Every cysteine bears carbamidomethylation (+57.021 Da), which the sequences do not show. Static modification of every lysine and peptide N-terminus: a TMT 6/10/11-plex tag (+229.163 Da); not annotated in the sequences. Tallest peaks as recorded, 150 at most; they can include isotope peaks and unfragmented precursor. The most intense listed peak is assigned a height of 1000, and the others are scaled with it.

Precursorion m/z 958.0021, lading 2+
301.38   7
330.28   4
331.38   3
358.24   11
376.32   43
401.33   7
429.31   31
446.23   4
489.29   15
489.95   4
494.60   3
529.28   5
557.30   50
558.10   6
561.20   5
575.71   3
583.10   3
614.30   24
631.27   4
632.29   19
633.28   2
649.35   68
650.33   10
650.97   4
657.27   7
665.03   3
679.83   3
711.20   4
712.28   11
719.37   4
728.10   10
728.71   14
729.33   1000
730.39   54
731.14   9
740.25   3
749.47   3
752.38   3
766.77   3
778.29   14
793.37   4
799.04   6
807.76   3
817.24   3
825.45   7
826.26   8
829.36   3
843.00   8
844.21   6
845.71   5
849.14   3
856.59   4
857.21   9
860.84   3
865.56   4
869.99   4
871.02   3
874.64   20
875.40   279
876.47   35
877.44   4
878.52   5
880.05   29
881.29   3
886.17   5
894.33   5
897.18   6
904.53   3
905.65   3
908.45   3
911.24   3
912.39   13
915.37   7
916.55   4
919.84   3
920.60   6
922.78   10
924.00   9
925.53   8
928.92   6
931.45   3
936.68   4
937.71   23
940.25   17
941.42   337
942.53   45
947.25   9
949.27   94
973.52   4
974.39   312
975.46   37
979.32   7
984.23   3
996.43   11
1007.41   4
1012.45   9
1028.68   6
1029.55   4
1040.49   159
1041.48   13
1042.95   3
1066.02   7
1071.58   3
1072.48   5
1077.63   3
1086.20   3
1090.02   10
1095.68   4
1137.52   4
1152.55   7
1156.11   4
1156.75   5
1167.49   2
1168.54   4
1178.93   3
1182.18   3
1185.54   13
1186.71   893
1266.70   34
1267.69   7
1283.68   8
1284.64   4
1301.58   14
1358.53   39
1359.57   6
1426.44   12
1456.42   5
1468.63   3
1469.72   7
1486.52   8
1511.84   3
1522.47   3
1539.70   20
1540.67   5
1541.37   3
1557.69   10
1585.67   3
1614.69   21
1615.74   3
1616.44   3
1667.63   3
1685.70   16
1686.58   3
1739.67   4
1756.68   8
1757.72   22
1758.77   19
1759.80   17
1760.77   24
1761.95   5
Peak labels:
376.32,y1
429.31,b3
557.30,b4
558.10,b4 iso1
614.30,b5
649.35,y3
650.33,y3 iso1
729.33,b6
730.39,b6 iso1
875.40,y5
876.47,y5 iso1
941.42,b8
942.53,b8 iso1
949.27,prec-H2O++
974.39,y6
975.46,y6 iso1
1040.49,b9
1041.48,b9 iso1
1186.71,y8
1266.70,b11
1267.69,b11 iso1
1358.53,y10
1359.57,y10 iso1
1614.69,y13
1615.74,y13 iso1
Call: AGAQGDPDVPECLK
Match confidence: very high
Calculated mass: 1913.9923 Da | Matched intensity: 81% | Cleavages seen: 9 of 13 | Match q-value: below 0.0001 | Source protein: E3 ubiquitin-protein ligase UBR4 (Ubr4, A2AN08) | Observed mass: 1913.990 Da | Residues the ladder does not order: G2-A3, P7-D8, P10-E11, C12-L13

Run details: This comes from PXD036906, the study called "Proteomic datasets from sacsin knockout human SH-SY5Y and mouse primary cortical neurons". Sample from Mus musculus. Digestion: trypsin. Method used for fragmentation: CID. The fragment scans are low resolution (about ±0.5 m/z).